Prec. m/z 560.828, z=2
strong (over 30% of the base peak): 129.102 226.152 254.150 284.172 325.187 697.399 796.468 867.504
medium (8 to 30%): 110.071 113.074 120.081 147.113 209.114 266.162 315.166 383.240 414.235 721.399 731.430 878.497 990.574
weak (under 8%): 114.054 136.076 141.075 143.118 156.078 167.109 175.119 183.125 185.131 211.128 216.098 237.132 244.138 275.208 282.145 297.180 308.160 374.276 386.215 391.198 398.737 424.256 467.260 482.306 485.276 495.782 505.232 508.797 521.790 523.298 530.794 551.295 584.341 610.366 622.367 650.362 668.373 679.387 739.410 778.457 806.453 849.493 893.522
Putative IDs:
* [+26.0157]-NLAVSQVVHK	0.80
Explained peaks: {"147.113": "y1", "284.172": "y2", "383.240": "y3", "482.306": "y4", "610.366": "y5", "697.399": "y6", "796.468": "y7", "398.737": "y7++", "867.504": "y8", "254.150": "b2", "325.187": "b3", "424.256": "b4", "129.102": "y1-H2O", "266.162": "y2-H2O", "679.387": "y6-H2O", "778.457": "y7-H2O", "849.493": "y8-H2O", "308.160": "b3-NH3", "226.152": "a2", "216.098": "int. SQ", "237.132": "int. VH", "315.166": "int. VSQ", "414.235": "int. VSQV", "110.071": "Imm-H"}

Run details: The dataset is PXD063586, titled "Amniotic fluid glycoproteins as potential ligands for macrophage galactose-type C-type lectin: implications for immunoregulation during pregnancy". Origin (species): Homo sapiens. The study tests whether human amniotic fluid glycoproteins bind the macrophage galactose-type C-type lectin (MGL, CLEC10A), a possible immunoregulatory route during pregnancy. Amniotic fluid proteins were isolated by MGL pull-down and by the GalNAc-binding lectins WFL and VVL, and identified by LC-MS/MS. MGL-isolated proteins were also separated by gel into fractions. Enzyme: trypsin. Acquisition instrument: Orbitrap Exploris 480.